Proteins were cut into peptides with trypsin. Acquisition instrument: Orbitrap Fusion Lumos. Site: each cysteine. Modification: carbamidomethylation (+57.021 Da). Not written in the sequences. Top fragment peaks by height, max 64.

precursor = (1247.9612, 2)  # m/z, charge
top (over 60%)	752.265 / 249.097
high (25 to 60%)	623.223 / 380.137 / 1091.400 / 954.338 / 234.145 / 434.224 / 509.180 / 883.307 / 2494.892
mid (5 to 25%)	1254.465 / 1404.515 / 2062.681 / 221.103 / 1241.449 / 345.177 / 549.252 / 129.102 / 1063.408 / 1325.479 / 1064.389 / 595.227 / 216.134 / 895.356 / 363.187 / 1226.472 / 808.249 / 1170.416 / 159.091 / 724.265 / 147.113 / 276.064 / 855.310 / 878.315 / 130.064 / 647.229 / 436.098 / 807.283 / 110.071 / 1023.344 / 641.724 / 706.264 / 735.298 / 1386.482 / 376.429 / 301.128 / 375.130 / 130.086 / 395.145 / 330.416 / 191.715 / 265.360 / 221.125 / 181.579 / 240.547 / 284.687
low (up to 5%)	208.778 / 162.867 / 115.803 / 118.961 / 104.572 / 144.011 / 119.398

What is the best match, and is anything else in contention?
1. [Gln->pyro-Glu]-QHMENEMAHYACDCWDAESK, 0.99

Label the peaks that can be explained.
mz,ion
110.071,imm(H)
129.102,y1-H2O
130.086,y1-NH3
147.113,y1
159.091,imm(W)
216.134,y2-H2O
221.103,a2
234.145,y2
249.097,b2
276.064,internal CD
301.128,internal HY
345.177,y3-H2O
363.187,y3
375.130,internal MEN
380.137,b3
434.224,y4
509.180,b4
549.252,y5
595.227,a5
623.223,b5
724.265,a6
752.265,b6
855.310,a7
883.307,b7
895.356,y7
954.338,b8
1063.408,a9
1091.400,b9
1170.416,y9
1226.472,a10
1241.449,y10
1254.465,b10
1404.515,y11

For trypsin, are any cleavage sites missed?
None present.

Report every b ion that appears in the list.
b2, b3, b4, b5, b6, b7, b8, b9 and b10.